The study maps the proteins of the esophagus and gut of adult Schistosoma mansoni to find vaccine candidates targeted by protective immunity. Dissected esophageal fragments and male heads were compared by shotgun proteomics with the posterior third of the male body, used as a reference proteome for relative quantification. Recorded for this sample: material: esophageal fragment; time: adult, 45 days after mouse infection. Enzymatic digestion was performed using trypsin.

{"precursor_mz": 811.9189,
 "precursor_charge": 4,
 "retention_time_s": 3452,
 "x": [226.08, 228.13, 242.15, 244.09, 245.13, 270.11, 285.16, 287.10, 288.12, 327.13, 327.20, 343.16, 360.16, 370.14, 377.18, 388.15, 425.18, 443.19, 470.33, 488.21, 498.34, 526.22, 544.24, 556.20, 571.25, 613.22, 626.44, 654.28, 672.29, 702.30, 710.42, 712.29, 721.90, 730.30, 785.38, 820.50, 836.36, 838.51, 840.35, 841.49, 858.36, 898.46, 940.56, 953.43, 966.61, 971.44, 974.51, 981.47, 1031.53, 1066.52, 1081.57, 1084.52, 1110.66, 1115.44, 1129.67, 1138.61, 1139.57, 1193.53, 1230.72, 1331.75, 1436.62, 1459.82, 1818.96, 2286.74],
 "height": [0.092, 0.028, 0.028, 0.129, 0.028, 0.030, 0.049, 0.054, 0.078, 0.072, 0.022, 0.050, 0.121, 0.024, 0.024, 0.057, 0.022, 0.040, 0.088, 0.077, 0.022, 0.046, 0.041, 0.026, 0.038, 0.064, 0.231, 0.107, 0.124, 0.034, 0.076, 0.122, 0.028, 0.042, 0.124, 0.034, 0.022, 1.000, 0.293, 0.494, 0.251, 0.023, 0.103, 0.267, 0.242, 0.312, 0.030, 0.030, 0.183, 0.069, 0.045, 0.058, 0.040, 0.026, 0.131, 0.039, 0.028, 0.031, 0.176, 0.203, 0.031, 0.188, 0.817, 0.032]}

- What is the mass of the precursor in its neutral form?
  Multiplying (m/z − 1.00728) by 4 gives a neutral mass of 3243.646 Da.

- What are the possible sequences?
  GETGGGDGVQILVNEPFDQTTYKPDRPLLK
Confidence: confident, 99%

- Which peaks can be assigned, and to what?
  228.13 -> internal VQ, 242.15 -> internal QI, 244.09 -> internal NE, 245.13 -> internal PF, 270.11 -> b3-H2O, 285.16 -> internal GVQ, 287.10 -> internal GGGD, 288.12 -> b3, 327.13 -> b4-H2O, 327.20 -> internal LVN, 343.16 -> internal VNE, 360.16 -> internal PFD, 470.33 -> y4, 488.21 -> internal NEPF, 556.20 -> b7-H2O, 613.22 -> b8-H2O, 626.44 -> y5, 702.30 -> a9, 712.29 -> b9-H2O, 721.90 -> y12-NH3++, 730.30 -> b9, 820.50 -> y7-H2O, 838.51 -> y7, 840.35 -> b10-H2O, 858.36 -> b10, 953.43 -> b11-H2O, 966.61 -> y8, 971.44 -> b11, 974.51 -> y16++, 1031.53 -> y17++, 1066.52 -> b12-H2O, 1084.52 -> b12, 1129.67 -> y9, 1230.72 -> y10, 1331.75 -> y11, 1459.82 -> y12, 1818.96 -> y15